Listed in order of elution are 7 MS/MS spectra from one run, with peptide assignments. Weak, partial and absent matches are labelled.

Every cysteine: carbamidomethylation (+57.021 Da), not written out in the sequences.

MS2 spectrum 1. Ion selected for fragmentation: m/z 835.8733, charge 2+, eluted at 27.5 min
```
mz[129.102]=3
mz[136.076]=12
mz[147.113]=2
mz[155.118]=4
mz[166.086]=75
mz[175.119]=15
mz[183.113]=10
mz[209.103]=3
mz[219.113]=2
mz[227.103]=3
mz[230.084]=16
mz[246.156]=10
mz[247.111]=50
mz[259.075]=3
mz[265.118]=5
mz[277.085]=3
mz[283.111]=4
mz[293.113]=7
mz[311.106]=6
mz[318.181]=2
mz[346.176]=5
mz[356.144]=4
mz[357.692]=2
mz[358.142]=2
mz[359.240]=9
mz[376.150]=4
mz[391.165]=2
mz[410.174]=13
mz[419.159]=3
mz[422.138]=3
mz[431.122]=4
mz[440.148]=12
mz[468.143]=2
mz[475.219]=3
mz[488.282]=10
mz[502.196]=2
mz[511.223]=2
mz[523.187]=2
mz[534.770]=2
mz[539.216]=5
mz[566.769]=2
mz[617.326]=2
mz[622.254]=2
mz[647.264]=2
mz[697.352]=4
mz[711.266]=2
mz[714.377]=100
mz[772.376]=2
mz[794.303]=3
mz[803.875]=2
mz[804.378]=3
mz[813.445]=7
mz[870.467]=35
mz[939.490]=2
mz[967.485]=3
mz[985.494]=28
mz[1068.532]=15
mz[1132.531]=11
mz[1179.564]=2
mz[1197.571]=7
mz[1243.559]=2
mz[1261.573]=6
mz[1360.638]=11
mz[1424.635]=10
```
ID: no confident match

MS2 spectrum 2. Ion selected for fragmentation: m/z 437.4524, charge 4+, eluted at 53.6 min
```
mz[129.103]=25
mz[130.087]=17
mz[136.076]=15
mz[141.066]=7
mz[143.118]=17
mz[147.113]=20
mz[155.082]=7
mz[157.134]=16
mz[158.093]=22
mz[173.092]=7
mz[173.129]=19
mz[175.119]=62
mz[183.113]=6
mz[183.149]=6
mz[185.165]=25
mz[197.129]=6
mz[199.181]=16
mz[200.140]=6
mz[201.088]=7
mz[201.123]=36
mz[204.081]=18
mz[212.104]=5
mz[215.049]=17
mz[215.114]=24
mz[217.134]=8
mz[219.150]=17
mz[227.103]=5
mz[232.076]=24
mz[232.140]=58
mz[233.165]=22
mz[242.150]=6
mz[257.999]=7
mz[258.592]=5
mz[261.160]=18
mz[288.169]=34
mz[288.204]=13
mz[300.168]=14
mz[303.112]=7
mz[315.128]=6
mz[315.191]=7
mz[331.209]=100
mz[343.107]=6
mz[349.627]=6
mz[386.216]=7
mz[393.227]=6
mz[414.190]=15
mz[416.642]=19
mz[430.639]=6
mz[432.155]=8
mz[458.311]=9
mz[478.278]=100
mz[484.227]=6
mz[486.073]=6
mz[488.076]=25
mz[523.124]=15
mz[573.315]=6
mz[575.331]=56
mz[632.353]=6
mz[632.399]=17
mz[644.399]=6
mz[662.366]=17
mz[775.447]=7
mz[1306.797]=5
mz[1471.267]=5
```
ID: unidentified

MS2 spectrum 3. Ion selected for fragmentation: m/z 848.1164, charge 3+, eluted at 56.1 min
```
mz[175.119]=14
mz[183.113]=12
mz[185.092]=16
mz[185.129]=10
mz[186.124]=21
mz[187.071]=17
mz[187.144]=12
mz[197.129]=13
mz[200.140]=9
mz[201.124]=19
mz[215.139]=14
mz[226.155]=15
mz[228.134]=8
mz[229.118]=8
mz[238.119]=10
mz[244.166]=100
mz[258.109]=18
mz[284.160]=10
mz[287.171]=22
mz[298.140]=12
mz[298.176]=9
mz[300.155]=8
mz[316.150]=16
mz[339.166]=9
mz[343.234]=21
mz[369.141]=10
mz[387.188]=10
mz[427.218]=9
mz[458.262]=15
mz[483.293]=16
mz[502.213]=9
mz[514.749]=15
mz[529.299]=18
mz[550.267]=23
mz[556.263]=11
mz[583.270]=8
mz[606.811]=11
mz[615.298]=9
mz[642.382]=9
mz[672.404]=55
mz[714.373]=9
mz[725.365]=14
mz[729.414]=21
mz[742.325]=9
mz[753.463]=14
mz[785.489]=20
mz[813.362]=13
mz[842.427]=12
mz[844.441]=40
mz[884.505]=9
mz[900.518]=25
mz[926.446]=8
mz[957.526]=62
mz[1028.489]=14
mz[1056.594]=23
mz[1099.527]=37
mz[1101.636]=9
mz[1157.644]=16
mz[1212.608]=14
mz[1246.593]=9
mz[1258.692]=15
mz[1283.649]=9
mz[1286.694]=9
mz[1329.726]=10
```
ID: TGKPVTEEGEALATTVLDSIADVPK at M+1 [90%]
Molecular formula: C110H185N27O41 | Explained intensity: 69% | Bonds covered: 17 of 24
Assignments: y2 at 244.166, y3 at 343.234, y4 at 458.262, y5 at 529.299, y6 at 642.382, y7 at 729.414, y8 at 844.441, y9 at 957.526, y10 at 1056.594, y11 at 1157.644, y12 at 1258.692, y13 at 1329.726, b3 at 287.171, b5 at 483.293, b8 at 842.427, b10 at 1028.489, b10^2 at 514.749, b11 at 1099.527, b11^2 at 550.267, b12 at 1212.608, b12^2 at 606.811, b13 at 1283.649, y2-18 at 226.155, b6-17^2 at 284.160, internal VT-18 at 183.113, internal AL at 185.129, internal GK at 186.124, internal EG at 187.071, internal PV at 197.129, internal VT at 201.124, internal LD at 229.118, internal GEA at 258.109, internal LDS-18 at 298.140, internal PVT at 298.176, internal IAD at 300.155, internal LDS at 316.150, internal DSIA at 387.188, internal PVTE at 427.218, internal PVTEE at 556.263

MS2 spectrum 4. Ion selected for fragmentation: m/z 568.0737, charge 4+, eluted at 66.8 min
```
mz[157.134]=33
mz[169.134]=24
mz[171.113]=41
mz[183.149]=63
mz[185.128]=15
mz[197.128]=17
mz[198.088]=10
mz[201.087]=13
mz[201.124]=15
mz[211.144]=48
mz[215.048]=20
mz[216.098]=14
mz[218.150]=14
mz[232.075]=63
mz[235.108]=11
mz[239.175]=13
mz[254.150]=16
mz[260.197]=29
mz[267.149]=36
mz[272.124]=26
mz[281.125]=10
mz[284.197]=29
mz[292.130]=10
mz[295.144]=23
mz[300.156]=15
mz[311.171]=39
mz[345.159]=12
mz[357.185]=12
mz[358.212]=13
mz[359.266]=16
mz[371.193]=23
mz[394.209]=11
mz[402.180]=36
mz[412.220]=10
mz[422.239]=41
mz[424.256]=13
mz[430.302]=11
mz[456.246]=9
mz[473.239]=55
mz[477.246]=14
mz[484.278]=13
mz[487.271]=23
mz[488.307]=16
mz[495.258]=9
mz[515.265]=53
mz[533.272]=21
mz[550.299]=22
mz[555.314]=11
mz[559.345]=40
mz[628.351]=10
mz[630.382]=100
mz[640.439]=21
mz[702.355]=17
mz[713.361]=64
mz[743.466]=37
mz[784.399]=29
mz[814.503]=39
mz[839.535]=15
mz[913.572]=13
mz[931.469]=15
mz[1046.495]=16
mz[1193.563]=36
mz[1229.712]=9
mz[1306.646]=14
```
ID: ACIGIITNPVNTTVAIAAEVLK at M+1 [90%]
Molecular formula: C100H174N26O31S | Explained intensity: 41% | Bonds covered: 14 of 21
Assignments: y2 at 260.197, y3 at 359.266, y4 at 488.307, y5 at 559.345, y6 at 630.382, y7 at 743.466, y8 at 814.503, y9 at 913.572, y12 at 1229.712, b2 at 232.075, b3 at 345.159, b4 at 402.180, b5 at 515.265, b6 at 628.351, a5 at 487.271, internal AAE at 272.124, internal IGI at 284.197, internal AEV at 300.156, internal NPV at 311.171, internal AAEV at 371.193, internal TNPV at 412.220

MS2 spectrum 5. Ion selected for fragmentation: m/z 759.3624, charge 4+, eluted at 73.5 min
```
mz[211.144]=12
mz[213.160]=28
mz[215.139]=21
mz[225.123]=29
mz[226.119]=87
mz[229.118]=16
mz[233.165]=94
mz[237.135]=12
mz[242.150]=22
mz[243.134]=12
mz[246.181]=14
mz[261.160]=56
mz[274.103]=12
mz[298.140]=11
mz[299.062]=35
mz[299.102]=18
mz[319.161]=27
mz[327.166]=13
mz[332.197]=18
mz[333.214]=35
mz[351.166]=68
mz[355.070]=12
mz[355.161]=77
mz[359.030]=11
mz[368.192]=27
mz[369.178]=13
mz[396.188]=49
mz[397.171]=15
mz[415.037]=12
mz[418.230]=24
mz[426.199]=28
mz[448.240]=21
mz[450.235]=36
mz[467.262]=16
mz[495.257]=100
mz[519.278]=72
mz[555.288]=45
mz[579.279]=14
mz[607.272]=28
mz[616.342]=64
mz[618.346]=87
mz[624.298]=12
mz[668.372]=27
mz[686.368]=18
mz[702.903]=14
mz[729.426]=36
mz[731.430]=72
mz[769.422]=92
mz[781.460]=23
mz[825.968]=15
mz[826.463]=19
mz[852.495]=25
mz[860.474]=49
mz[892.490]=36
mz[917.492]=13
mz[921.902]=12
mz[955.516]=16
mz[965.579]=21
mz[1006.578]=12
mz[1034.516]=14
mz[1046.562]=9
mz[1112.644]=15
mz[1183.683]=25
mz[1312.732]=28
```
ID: none found

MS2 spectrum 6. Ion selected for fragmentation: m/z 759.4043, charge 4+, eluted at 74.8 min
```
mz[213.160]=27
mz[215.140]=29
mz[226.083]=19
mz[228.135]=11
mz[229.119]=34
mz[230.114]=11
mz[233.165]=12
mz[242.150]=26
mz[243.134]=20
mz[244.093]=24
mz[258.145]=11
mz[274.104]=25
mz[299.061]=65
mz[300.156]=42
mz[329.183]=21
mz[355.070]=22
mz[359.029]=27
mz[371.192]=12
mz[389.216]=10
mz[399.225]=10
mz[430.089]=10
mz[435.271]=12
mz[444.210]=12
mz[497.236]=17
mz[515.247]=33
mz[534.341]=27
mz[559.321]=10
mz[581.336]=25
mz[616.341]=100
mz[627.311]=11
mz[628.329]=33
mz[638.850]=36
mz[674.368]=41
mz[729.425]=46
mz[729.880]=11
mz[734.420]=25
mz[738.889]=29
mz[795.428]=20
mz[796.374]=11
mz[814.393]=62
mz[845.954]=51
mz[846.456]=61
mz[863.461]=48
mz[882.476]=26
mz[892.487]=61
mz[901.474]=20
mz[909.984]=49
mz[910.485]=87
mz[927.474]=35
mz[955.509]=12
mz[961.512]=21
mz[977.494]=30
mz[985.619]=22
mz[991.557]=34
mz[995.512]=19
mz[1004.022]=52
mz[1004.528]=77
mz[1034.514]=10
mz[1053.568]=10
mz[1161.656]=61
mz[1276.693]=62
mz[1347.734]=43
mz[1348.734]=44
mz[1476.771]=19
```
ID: unknown

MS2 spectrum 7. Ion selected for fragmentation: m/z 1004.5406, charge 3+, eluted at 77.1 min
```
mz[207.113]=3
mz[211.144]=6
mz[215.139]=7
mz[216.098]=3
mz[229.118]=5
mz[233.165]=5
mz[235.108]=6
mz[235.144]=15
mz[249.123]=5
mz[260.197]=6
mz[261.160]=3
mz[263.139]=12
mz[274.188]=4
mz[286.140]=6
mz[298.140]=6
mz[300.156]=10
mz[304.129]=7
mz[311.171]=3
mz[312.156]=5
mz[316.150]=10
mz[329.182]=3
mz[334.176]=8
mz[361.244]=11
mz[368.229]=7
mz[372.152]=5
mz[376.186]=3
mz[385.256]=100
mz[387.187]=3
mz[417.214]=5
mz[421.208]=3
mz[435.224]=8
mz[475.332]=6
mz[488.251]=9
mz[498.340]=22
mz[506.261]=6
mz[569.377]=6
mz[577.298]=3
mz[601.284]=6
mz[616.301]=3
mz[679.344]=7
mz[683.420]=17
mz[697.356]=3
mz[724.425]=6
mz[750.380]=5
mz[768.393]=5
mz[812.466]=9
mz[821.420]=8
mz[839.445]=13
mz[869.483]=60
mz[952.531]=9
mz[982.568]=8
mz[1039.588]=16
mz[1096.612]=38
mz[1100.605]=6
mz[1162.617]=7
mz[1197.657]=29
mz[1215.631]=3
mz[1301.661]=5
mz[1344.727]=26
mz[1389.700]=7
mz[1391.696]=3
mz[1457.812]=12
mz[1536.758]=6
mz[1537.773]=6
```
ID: not identified

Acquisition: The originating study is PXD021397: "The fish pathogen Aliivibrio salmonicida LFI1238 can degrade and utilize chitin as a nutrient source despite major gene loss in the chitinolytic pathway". The sample was sourced from Aliivibrio salmonicida LFI1238. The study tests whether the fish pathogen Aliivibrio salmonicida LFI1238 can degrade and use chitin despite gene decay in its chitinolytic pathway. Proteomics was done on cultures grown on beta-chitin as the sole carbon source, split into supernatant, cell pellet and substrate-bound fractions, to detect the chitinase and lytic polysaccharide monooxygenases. The sample: strain: LFI1238; medium: minimal medium with 1% beta-chitin as sole carbon source; time: mid-exponential phase. Proteins were digested with trypsin. Peptides were fragmented with HCD and the spectra were recorded on Q Exactive.